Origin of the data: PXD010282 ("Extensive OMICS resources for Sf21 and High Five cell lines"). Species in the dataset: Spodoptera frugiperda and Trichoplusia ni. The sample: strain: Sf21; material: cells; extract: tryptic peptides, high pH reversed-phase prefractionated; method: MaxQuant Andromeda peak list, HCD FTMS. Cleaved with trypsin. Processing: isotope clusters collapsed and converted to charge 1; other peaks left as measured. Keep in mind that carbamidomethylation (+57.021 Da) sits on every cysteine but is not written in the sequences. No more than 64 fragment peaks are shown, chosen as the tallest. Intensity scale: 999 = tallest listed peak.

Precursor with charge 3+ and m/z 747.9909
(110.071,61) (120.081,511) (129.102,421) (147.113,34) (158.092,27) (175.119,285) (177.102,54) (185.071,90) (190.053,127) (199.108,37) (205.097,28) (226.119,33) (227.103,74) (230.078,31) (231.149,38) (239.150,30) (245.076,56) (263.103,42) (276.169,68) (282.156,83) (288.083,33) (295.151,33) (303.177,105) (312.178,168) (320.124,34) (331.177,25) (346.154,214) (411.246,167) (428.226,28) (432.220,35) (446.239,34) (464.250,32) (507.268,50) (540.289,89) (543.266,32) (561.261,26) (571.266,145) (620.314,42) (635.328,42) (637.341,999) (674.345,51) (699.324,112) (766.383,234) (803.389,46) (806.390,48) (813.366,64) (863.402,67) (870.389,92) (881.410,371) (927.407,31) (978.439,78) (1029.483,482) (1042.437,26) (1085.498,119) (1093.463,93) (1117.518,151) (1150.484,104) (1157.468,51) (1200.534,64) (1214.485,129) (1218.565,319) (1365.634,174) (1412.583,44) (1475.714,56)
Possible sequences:
1) (ac)-M(ox)RPQQNGGDDGFDEPEVHR, secure
PTMs: acetylation on the N-terminus and oxidation on M1
Calculated mass: 2240.9505 Da
Bond coverage: 17 of 18
Measured neutral mass: 2240.951 Da
Order taken from the database: P3-Q4
Fragment assignments: y5 (637.341) | Imm-F (120.081) | y7 (881.410) | y1 (175.119) | y6 (766.383) | b2 (346.154) | y2 (312.178) | y3 (411.246) | b4 (571.266) | b11 (1214.485) | b1 (190.053) | y9 (1085.498) | b5 (699.324) | b11-CH4SO (1150.484) | b10-CH4SO (1093.463) | b7 (870.389) | y4 (540.289) | b2-CH4SO (282.156) | b9-CH4SO (978.439) | int(EP) (227.103) | y7-H2O (863.402) | y10 (1200.534) | b6 (813.366) | Imm-H (110.071) | int(DE) (245.076) | int(GF-CO) (177.102) | b10 (1157.468) | b4-CH4SO (507.268) | b7-CH4SO (806.390) | y13-NH3 (1412.583) | b5-CH4SO (635.328) | int(FD) (263.103) | y5-NH3 (620.314) | int(EP-CO) (199.108) | int(DGF) (320.124) | y2-NH3 (295.151) | int(GDD) (288.083) | int(PQ) (226.119) | b8 (927.407) | int(GGD) (230.078) | int(GF) (205.097) | y1-NH3 (158.092) | b9 (1042.437)